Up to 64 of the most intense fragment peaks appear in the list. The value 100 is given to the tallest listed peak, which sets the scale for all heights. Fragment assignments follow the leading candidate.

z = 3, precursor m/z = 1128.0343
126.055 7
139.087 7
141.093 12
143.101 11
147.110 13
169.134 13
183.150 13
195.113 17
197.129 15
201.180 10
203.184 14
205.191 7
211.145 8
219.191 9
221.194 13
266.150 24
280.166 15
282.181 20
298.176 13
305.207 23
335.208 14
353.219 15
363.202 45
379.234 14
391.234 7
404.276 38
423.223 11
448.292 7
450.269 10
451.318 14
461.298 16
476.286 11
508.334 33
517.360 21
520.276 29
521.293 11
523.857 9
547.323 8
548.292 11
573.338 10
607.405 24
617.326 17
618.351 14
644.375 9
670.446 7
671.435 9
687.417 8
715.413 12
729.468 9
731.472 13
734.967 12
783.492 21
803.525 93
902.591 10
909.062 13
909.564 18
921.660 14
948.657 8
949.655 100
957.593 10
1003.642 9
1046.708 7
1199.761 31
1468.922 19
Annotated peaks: int PV-CO = 169.134, int PI-CO = 183.150, int PP = 195.113, int PV = 197.129, int PI = 211.145, int PPA = 266.150, int PVT-H2O = 280.166, int API = 282.181, int PVT = 298.176, int APIA = 353.219, int PPPA = 363.202, int PAPI = 379.234, int PPPV = 391.234, b1 = 404.276, int PPVE = 423.223, int PAPIA = 450.269, y1 = 451.318, int PPAPI = 476.286, y2 = 508.334, b2 = 517.360, int PPPVE = 520.276, b4++ = 523.857, int PPAPIA = 547.323, int PPPAPI = 573.338, y3 = 607.405, int PPPVEP = 617.326, b7++ = 670.446, y11++ = 671.435, b8++ = 734.967, b9++ = 783.492, y5 = 803.525, y6 = 902.591, y16++ = 909.062, y16++ isotope = 909.564, a3 = 921.660, b3 = 949.655, y17++ = 957.593, y7 = 1003.642, b4 = 1046.708, y9 = 1199.761, b8 = 1468.922
Proposed sequence: [+304.2054]-VIK[+304.2054]PPPVEPPPAPIAAPVTVPVVGK[+304.2054]
Reliability: firm, 99%
Modified residues: an iTRAQ 8-plex tag on the N-terminus, an iTRAQ 8-plex tag on K3 and an iTRAQ 8-plex tag on K25; Molecular formula: C140[13C]21H269N36[15N]3O38; Calculated monoisotopic mass: 3381.0931 Da; Mass error: -3.6 ppm; Explained intensity: 76%; Backbone bonds with an ion: 15 of 24; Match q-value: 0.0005; Precursor neutral mass: 3381.081 Da; Stretches of unproven order: P5-V7, P10-I14, P17-V18, P21-V22

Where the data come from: Taxonomy: Sus scrofa domesticus. Experimental condition: run type: fraction series; strain: Duroc x Landrace x Large White crossbred; material: longissimus dorsi skeletal muscle; multiplexed diets: control (1.31% lysine), lysine deficiency (0.83% lysine), lysine rescue, pooled reference; fraction: 10. The proteins were cleaved with trypsin. Fragmentation by HCD; spectra measured on Orbitrap Fusion.